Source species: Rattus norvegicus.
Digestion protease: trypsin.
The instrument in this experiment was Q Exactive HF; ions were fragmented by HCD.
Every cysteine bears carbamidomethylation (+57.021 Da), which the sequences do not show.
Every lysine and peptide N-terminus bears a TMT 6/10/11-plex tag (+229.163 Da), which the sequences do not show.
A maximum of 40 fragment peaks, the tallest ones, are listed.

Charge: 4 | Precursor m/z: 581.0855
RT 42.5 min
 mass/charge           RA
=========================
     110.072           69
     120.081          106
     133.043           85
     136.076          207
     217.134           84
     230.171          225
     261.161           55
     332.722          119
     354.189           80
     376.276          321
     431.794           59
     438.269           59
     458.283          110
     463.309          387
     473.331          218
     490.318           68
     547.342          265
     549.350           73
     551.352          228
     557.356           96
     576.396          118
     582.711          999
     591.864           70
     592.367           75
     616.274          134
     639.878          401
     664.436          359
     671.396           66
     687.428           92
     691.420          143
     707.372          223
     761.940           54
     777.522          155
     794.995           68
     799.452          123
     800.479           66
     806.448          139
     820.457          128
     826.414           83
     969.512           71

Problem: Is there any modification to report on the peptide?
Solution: No modifications to list.

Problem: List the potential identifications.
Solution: EVVNQPFPFGDKEK [secure, 99%]

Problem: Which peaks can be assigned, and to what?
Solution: 376.28 -> y1, 431.79 -> y3++, 639.88 -> y7++, 761.94 -> y9++, 458.28 -> b2, 557.36 -> b3, 671.40 -> b4, 799.45 -> b5, 120.08 -> F immonium, 230.17 -> tag ion

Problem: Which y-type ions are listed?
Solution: y1, y3, y7 and y9.

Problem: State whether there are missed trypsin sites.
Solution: The enzyme failed to cut after K12, giving a count of 1.

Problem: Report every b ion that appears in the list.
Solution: b2, b3, b4 and b5.